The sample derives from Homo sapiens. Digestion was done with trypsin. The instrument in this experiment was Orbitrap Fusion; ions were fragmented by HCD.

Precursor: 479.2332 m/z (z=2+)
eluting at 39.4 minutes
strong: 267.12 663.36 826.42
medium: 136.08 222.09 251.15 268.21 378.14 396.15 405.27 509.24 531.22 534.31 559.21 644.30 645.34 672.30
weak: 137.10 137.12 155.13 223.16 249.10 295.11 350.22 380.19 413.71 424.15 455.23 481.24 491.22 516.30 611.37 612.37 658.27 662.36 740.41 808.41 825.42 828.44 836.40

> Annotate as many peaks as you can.
267.12 is a2+, 826.42 is y6+, 663.36 is y5+, 396.15 is int(EEH), 405.27 is y3+, 559.21 is int(YEEH), 136.08 is imm(Y), 534.31 is y4+, 251.15 is int(HL), 645.34 is y5-H2O+, 378.14 is int(EEH-H2O), 509.24 is int(EEHL), 268.21 is y2+, 155.13 is y1+, 516.30 is y4-H2O+, 380.19 is int(EHL), 295.11 is b2+, 808.41 is y6-H2O+, 137.12 is y1-H2O+, 413.71 is y6++, 223.16 is int(HL-CO)

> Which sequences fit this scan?
MYEEHLK(+8.01), very high, 99%